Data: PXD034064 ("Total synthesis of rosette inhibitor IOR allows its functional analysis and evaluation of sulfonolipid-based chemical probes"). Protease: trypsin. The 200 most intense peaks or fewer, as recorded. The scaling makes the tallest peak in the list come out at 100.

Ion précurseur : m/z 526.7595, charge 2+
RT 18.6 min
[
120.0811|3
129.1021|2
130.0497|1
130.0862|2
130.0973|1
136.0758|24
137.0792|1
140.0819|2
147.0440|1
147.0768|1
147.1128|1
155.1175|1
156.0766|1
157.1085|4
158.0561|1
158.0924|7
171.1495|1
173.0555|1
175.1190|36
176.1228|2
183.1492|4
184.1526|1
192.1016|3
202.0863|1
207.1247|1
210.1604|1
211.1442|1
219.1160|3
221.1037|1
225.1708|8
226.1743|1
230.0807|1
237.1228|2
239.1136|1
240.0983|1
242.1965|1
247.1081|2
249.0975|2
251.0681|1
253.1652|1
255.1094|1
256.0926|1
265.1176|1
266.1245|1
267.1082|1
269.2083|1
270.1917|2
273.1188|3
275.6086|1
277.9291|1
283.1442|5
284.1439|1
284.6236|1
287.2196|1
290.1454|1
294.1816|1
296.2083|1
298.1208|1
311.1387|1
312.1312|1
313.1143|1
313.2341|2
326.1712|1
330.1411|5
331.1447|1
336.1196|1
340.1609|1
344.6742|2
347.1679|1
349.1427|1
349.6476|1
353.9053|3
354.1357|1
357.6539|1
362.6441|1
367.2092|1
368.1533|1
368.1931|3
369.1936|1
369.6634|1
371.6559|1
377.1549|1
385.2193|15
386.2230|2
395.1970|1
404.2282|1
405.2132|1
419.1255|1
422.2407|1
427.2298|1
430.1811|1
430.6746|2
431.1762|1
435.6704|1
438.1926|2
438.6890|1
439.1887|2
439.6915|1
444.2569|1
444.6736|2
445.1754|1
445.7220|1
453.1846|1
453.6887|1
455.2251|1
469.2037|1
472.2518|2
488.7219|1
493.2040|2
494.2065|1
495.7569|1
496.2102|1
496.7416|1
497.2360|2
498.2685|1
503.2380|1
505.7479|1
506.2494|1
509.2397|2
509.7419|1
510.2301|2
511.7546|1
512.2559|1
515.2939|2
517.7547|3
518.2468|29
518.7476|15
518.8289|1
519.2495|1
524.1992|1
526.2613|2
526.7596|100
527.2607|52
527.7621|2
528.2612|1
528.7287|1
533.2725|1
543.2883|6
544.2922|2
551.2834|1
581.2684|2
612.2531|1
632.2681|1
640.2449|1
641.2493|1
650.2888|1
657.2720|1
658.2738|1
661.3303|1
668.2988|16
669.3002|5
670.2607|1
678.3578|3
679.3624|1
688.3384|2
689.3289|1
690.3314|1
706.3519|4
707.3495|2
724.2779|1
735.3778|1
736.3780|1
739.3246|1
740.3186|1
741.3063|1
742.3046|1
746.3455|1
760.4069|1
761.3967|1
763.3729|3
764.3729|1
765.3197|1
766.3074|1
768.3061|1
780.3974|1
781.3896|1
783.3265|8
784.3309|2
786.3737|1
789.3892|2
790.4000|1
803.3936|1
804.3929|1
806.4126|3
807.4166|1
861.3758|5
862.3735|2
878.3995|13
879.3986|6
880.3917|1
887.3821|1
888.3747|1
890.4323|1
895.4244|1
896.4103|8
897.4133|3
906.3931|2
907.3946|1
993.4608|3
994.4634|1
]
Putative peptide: RIDSAYGDR
Reliability: near certain
Chemical formula: C43H69N15O16
Mass error: -0.2 ppm
Explained intensity: 75%
Bonds covered: 8 of 8
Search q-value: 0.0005
Measured neutral mass: 1051.504 Da
Residues whose order the peaks leave open: none
Peak identities: 175.12 = y1 +R | 290.15 = y2 +D | 347.17 = y3 +G | 510.23 = y4 +Y | 581.27 = y5 +A | 668.30 = y6 +S | 783.33 = y7 +D | 896.41 = y8 +I | 270.19 = b2 +RI | 385.22 = b3 +D | 472.25 = b4 +S | 543.29 = b5 +A | 706.35 = b6 +Y | 763.37 = b7 +G | 878.40 = b8 +D | 157.11 = y1-H2O | 158.09 = y1-NH3 | 273.12 = y2-NH3 | 330.14 = y3-NH3 | 493.20 = y4-NH3 | 247.11 = y4-NH3²⁺ | 650.29 = y6-H2O | 765.32 = y7-H2O | 766.31 = y7-NH3 | 253.17 = b2-NH3 | 367.21 = b3-H2O | 368.19 = b3-NH3 | 455.23 = b4-NH3 | 688.34 = b6-H2O | 689.33 = b6-NH3 | 344.67 = b6-H2O²⁺ | 746.35 = b7-NH3 | 861.38 = b8-NH3 | 242.20 = a2 | 444.26 = a4 | 515.29 = a5 | 678.36 = a6 | 735.38 = a7 | 517.75 = prec-H2O²⁺ | 518.25 = prec-NH3²⁺ | 526.76 = prec²⁺ | 173.06 = internal GD | 336.12 = internal YGD | 136.08 = Y immonium | 137.08 = Y immonium M+1 | 176.12 = y1 M+1 | 331.14 = y3-NH3 M+1 | 369.19 = b3-NH3 M+1 | 386.22 = b3 M+1 | 494.21 = y4-NH3 M+1 | 518.75 = prec-NH3²⁺ M+1 | 519.25 = prec-NH3²⁺ M+2 | 527.26 = prec²⁺ M+1 | 527.76 = prec²⁺ M+2 | 528.26 = prec²⁺ M+3 | 544.29 = b5 M+1 | 669.30 = y6 M+1 | 679.36 = a6 M+1 | 690.33 = b6-NH3 M+1 | 707.35 = b6 M+1 | 736.38 = a7 M+1 | 764.37 = b7 M+1 | 784.33 = y7 M+1 | 862.37 = b8-NH3 M+1 | 879.40 = b8 M+1 | 897.41 = y8 M+1